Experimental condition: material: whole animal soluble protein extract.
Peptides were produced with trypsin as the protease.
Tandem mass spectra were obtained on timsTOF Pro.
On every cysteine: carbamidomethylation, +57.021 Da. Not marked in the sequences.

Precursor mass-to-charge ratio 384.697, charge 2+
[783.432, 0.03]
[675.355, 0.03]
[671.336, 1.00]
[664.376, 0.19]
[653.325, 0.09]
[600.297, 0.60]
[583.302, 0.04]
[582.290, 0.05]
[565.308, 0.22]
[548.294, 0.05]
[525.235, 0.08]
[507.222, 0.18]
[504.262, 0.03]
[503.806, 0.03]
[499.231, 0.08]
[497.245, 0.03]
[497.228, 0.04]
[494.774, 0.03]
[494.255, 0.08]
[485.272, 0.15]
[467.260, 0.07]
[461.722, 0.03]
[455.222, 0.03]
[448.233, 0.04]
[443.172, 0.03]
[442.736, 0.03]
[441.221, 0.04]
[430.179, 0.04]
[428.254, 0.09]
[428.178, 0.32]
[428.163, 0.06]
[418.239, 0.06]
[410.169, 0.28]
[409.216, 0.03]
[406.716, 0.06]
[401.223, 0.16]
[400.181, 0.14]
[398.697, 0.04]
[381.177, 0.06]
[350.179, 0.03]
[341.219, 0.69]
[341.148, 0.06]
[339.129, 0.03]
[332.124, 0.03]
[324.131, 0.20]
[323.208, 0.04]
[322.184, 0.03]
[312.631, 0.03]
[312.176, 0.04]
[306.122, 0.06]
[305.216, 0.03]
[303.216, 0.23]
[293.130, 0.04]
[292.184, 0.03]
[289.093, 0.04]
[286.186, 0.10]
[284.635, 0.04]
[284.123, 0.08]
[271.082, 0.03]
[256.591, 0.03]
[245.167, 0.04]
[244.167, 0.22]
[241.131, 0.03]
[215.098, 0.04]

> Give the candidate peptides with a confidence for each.
PADGSPPK, probability 99%

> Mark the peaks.
244.17 y2, 284.12 b3, 323.21 y3-H2O, 341.15 b4, 341.22 y3, 400.18 a5, 410.17 b5-H2O, 428.18 b5, 428.25 y4, 467.26 y5-H2O, 485.27 y5, 507.22 b6-H2O, 525.24 b6, 582.29 y6-H2O, 600.30 y6, 653.33 y7-H2O, 671.34 y7

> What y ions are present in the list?
y2, y3, y4, y5, y6 and y7.

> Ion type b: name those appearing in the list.
b3, b4, b5 and b6.

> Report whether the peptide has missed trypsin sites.
Missed sites: 0.